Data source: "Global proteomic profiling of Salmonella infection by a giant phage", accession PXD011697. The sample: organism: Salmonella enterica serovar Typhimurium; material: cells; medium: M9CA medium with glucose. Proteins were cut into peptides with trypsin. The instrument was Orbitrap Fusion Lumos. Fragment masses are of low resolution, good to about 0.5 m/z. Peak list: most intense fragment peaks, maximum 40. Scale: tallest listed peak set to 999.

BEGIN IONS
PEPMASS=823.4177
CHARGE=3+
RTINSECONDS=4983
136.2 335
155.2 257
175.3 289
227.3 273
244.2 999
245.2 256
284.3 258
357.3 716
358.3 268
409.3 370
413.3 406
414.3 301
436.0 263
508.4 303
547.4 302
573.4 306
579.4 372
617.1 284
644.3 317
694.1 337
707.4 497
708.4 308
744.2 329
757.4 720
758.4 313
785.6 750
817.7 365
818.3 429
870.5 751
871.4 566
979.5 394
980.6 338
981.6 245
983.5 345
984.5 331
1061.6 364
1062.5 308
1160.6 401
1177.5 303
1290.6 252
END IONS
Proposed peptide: DRGEDALIIYDDLSK[+57.0215]QAVAYR
Match confidence: 0.70
Lower-ranked matches: something else (0.30)
Precursor neutral mass: 2467.231 Da
Peak assignments: 136.2 [imm Y], 175.3 [y1], 244.2 [a2], 409.3 [y3], 508.4 [y4], 573.4 [b5], 579.4 [y5], 644.3 [b6], 707.4 [y6], 757.4 [b7], 758.4 [b7 isotope], 817.7 [precursor-H2O 3+], 870.5 [b8], 979.5 [y8], 983.5 [b9], 1177.5 [y20 2+]